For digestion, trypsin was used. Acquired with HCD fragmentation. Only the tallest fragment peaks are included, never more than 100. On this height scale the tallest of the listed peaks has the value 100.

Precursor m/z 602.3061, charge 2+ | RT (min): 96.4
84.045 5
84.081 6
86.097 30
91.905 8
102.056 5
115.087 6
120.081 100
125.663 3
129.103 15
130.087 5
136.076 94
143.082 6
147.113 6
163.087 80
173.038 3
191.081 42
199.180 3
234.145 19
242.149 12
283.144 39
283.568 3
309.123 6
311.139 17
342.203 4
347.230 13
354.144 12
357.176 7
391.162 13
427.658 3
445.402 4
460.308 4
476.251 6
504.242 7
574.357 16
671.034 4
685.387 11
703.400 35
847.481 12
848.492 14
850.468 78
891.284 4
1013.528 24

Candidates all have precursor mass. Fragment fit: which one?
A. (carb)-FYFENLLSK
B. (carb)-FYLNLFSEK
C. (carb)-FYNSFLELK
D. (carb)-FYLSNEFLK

(A)

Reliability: 99%
Annotation: 147.113 y1; 234.145 y2; 347.230 y3; 460.308 y4; 574.357 y5; 703.400 y6; 850.468 y7; 1013.528 y8; 191.081 b1; 354.144 b2; 129.103 y1-H2O; 130.087 y1-NH3; 685.387 y6-H2O; 163.087 a1; 283.144 int(YF-CO); 311.139 int(YF); 357.176 int(ENL); 391.162 int(FEN); 504.242 int(FENL); 84.045 imm E-H2O; 84.081 imm K-NH3; 86.097 imm L/I; 102.056 imm E; 120.081 imm F; 136.076 imm Y